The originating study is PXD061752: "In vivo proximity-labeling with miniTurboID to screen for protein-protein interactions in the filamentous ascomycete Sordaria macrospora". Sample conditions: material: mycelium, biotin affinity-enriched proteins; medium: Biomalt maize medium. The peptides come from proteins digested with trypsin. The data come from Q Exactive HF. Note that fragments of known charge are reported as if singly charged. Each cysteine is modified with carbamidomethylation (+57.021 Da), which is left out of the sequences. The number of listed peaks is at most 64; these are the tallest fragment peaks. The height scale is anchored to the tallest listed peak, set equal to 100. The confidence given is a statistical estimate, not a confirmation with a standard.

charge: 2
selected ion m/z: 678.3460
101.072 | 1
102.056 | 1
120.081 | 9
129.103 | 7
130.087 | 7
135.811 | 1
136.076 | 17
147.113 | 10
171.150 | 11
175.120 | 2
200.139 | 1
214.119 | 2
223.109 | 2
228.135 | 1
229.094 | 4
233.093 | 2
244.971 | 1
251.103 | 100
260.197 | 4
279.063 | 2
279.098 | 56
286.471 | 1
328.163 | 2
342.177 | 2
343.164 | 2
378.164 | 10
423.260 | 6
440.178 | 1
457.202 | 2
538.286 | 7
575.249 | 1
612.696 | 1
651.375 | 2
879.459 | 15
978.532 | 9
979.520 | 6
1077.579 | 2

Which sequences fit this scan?
- DYVVNNIDYLK, 99%

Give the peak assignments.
{"y1": 147.113, "y2": 260.197, "y3": 423.260, "y4": 538.286, "y5": 651.375, "y7": 879.459, "y8": 978.532, "b2": 279.098, "b3": 378.164, "y1-H2O": 129.103, "y1-NH3": 130.087, "a2": 251.103, "NI-CO internal": 200.139, "VN internal": 214.119, "NI internal": 228.135, "NN internal": 229.094, "VNN internal": 328.163, "NNI internal": 342.177, "NID internal": 343.164, "NNID internal": 457.202, "imm Y": 136.076}

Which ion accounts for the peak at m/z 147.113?
The annotation at m/z 147.113 is y1, which stands for the last residue (K), charge 1+.